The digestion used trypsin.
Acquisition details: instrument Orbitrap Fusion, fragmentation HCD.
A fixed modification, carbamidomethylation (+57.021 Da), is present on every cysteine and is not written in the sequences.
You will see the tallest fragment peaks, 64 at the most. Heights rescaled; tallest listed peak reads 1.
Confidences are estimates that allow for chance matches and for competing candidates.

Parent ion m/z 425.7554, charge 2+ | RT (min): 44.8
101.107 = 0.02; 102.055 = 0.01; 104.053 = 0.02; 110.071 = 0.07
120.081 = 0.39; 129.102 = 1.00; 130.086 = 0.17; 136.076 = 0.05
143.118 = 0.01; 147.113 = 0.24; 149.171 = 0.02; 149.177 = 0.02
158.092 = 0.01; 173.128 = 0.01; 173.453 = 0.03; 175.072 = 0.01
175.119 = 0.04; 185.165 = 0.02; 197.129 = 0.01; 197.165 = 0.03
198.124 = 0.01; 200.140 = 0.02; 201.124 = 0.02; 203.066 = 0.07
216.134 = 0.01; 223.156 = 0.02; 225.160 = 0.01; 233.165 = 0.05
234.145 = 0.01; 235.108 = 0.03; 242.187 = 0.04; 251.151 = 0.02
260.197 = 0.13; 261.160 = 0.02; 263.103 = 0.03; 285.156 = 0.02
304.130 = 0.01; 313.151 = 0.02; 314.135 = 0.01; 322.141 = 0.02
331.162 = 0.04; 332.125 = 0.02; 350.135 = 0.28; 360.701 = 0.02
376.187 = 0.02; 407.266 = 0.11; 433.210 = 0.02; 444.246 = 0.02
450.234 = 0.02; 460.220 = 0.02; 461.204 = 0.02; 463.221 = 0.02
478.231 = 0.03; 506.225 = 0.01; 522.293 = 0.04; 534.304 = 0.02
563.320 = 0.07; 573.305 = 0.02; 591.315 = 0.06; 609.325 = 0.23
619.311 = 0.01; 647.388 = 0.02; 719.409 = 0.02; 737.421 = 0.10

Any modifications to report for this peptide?
The answer is no.

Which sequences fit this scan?
IKSDFLK (high, 99%)

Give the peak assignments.
147.113 y1 +K, 260.197 y2 +L, 407.266 y3 +F, 522.293 y4 +D, 609.325 y5 +S, 737.421 y6 +K, 242.187 b2 +IK, 444.246 b4 +SD, 591.315 b5 +F, 129.102 y1-H2O, 130.086 y1-NH3, 719.409 y6-H2O, 360.701 y6-NH3++, 225.160 b2-NH3, 573.305 b5-H2O, 563.320 a5, 313.151 internal KSD-H2O, 331.162 internal KSD, 332.125 internal SDF-H2O, 350.135 internal SDF, 376.187 internal DFL, 463.221 internal SDFL, 478.231 internal KSDF, 101.107 immonium K, 120.081 immonium F

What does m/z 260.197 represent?
The m/z 260.197 peak is y2, meaning the last 2 residues (LK), charge 1+.